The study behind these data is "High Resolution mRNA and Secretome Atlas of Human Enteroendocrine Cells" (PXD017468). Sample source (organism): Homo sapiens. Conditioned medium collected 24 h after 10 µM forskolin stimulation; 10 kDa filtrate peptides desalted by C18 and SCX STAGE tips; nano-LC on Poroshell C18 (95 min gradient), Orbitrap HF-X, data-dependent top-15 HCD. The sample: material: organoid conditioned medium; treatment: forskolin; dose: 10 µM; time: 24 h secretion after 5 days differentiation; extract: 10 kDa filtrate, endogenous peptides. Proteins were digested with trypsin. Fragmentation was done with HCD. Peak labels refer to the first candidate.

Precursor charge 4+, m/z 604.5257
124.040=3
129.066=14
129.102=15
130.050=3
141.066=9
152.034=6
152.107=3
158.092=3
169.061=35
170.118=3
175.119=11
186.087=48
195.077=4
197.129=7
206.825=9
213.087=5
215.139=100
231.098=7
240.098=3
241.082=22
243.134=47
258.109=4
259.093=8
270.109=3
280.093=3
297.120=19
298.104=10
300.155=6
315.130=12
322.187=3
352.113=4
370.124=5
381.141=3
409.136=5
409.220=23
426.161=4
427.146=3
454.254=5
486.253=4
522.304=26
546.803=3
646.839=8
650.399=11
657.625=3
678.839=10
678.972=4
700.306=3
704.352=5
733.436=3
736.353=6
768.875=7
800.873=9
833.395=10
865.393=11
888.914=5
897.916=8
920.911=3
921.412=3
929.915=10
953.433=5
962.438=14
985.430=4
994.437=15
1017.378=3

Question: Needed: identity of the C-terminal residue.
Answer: Arginine, written R.

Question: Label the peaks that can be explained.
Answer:
a(2): 215.139
internal GQ: 186.087
b(2): 243.134
y(4): 522.304
y(3): 409.220
internal EE-H2O: 241.082
internal EGQ-H2O: 297.120
y(16)(2+): 994.437
y(16)-CH4SO(2+): 962.438
internal EGQ: 315.130
y(14)(2+): 865.393
y(5): 650.399
y(1): 175.119
y(15)(2+): 929.915
y(11)(2+): 678.839
y(14)-CH4SO(2+): 833.395
y(13)(2+): 800.873
internal EE: 259.093
y(11)-CH4SO(2+): 646.839
y(15)-CH4SO(2+): 897.916
y(13)-CH4SO(2+): 768.875
internal EE-CO: 231.098
y(12)(2+): 736.353
b(3): 300.155
y(8)-CH4SO(2+): 454.254
y(12)-CH4SO(2+): 704.352
y(8)(2+): 486.253
y(16)-H2O(2+): 985.430
internal QE: 258.109
y(2): 322.187
y(15)-NH3(2+): 921.412
y(1)-NH3: 158.092
internal QE-H2O: 240.098
y(6)-CH4SO: 733.436
y(15)-H2O(2+): 920.911

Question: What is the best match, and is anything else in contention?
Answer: LEGQEEEEDNRDSSM(ox)KLSFR
ID confidence: confident, 99%

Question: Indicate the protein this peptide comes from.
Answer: Chromogranin-A (CHGA, P10645), residues 358 to 377.

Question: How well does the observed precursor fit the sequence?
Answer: The m/z should be 604.5237 in theory, so the error is +3.3 ppm.